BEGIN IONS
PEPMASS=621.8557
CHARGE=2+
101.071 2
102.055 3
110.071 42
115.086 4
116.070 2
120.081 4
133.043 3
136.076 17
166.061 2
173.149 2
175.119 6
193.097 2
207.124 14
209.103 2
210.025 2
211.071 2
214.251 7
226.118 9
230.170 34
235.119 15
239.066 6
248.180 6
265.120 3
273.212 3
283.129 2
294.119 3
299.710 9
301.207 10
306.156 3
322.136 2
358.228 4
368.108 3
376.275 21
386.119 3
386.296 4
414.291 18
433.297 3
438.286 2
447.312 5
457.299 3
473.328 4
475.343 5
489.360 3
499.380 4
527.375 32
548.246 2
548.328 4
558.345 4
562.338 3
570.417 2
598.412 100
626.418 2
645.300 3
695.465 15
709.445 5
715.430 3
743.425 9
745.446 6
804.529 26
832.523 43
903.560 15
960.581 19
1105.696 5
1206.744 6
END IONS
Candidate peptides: {"[+229.1629]-AIIAPHAGYT": "99%"}
Mods: a TMT 6/10/11-plex tag on the N-terminus
Formula: C55[13C]4H92N13[15N]O15
Monoisotopic mass: 1241.6971 Da
Intensity explained: 71%
Cleavages seen: 8 of 9
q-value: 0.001
Protein match: Protein MEMO1 (MEMO1, Q9Y316)
Position in protein: 44-53
Taxon: Homo sapiens
Order taken from the database: Y9-T10
Annotated peaks: 102.055 is y1-H2O | 110.071 is immonium H | 136.076 is immonium Y | 207.124 is internal PH-CO | 209.103 is internal HA | 230.170 is intact tag | 235.119 is internal PH | 265.120 is y2-H2O | 273.212 is a1 | 283.129 is y2 | 301.207 is b1 | 306.156 is internal APH | 322.136 is y3-H2O | 386.296 is a2 | 414.291 is b2 | 499.380 is a3 | 527.375 is b3 | 548.246 is y5 | 570.417 is a4 | 598.412 is b4 | 645.300 is y6 | 695.465 is b5 | 804.529 is a6 | 832.523 is b6 | 903.560 is b7 | 960.581 is b8

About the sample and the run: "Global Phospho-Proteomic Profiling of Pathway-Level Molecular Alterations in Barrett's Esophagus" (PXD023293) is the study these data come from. Organism of origin: Homo sapiens. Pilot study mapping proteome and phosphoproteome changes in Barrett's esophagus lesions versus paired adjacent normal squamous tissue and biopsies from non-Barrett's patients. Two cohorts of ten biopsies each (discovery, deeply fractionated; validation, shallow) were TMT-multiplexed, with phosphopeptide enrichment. Conditions of this sample: material: esophageal biopsy; multiplexed: Barrett's esophagus, paired adjacent normal and non-Barrett's control biopsies. Digestion enzyme: trypsin. For these measurements the instrument was Q Exactive HF-X. The peak lists were processed by MaxQuant, which moves fragments of known charge to their 1+ m/z.